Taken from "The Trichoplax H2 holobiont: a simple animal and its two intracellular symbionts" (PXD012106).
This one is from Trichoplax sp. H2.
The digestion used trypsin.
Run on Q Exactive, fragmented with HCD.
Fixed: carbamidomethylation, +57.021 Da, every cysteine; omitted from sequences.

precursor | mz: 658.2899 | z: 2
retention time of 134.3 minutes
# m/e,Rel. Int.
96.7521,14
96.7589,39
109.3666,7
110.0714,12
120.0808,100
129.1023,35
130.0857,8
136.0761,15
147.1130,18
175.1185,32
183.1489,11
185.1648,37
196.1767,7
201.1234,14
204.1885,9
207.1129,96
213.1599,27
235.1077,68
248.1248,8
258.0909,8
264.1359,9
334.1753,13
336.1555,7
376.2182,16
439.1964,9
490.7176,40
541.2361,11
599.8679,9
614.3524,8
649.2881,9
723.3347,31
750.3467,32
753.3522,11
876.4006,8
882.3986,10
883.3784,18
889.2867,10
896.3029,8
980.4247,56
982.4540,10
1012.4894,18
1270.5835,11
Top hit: SFTPCFESNAR - 99%
Modifications: only the fixed ones | Molecular formula: C56H82N16O19S | Calculated monoisotopic mass: 1314.5663 Da | Mass error: -0.8 ppm | Bond coverage: 5 of 10 | Protein: DnaJ homolog subfamily C member 2 (TRIADDRAFT_12520, B3RI85) | Location: 170-180 | Stretches of unproven order: S1-F2, F6-A10
Annotation: imm. F 120.0808 | a2 207.1129 | b2 235.1077 | y8 980.4247 | y8²⁺ 490.7176 | y1 175.1185 | y6 723.3347 | y7 883.3784 | y9²⁺ 541.2361 | precursor-H2O²⁺ 649.2881 | internal-PC 258.0909 | b3 336.1555